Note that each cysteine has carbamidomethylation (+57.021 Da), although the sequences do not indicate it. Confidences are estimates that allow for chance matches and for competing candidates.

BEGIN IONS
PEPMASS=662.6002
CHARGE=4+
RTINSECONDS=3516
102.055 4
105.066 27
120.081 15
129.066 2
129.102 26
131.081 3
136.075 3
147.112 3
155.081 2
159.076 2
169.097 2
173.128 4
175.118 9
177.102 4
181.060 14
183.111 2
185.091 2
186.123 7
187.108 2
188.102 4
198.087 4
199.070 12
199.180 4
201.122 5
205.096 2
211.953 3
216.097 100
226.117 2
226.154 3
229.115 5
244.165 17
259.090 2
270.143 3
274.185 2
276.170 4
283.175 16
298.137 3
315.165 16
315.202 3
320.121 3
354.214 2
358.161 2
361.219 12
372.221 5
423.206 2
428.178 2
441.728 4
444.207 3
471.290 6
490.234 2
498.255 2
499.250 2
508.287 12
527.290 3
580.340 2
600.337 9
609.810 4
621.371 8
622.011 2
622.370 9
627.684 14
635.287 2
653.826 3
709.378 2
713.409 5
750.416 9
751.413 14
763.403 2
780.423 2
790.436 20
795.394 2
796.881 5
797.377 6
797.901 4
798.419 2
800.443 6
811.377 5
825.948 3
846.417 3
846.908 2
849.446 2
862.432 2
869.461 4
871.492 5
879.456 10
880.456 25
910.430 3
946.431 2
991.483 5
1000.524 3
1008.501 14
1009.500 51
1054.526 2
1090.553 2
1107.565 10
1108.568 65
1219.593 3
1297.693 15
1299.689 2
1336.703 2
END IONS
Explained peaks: 129.10 y(1)-H2O+, 790.44 y(16)++, 244.17 y(2)+, 283.18 PGK internal, 315.17 GVSA internal, 1297.69 y(13)+, 120.08 imm. F, 600.34 y(6)+, 471.29 y(5)+, 800.44 y(8)+, 713.41 y(7)+, 811.38 b(7)+, 871.49 y(9)+, 372.22 y(4)+, 276.17 b(2)+, 102.06 imm. E, 869.46 y(18)++, 1000.52 y(10)+, 527.29 y(16)+++, 147.11 y(1)+, 910.43 b(8)+, 825.95 y(17)++, 315.20 y(3)+, 226.15 y(2)-H2O+, 498.26 PSLEA internal, 490.23 b(9)-H2O++, 580.34 PGKPSL internal, 226.12 APG internal, 354.21 y(4)-H2O+, 499.25 b(9)++, 423.21 b(3)+
Rank 1: FKM(+15.99)PSFGVSAPGKPSLEASLEVGAPK (firm, 98%)
Modified residues: oxidation on M3
Calculated mass: 2646.3727 Da
Error: -0.4 ppm
Explained intensity: 28%
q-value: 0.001
Protein: AHNAK nucleoprotein 2 (Ahnak2, A0A7N9VR94)

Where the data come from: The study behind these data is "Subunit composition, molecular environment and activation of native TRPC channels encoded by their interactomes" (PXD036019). The study's record names Mus musculus and Rattus norvegicus. Experimental condition: material: brain plasma membrane-enriched fraction; genotype: TRPC1 knockout; treatment: affinity purification with anti-TRPC1 antibodies (1A+1B); extract: solubilised in ComplexioLyte CL-91. The protease here was trypsin.